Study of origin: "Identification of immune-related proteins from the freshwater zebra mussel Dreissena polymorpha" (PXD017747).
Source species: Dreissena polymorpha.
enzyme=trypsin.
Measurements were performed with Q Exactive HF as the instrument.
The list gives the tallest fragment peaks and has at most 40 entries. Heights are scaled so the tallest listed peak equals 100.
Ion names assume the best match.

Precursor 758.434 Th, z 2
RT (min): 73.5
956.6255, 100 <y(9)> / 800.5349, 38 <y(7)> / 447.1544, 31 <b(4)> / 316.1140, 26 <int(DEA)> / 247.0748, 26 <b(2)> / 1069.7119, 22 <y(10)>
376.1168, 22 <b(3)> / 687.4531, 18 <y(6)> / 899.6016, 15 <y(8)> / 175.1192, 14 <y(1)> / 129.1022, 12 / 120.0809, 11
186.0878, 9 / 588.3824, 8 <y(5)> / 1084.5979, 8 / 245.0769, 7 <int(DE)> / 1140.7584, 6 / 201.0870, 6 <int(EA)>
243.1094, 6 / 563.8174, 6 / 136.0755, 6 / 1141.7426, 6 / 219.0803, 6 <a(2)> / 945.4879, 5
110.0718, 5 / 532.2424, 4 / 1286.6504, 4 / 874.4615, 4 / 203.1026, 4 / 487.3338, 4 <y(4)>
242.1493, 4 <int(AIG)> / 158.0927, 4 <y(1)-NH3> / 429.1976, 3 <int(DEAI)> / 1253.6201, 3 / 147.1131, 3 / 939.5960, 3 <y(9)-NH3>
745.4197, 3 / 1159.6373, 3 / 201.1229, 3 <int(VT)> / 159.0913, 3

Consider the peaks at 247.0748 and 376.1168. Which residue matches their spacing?
Delta = 129.0420; match: glutamate (E) (residue mass 129.0426).

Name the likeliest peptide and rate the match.
MDEAIGVIVTAIKR (99%)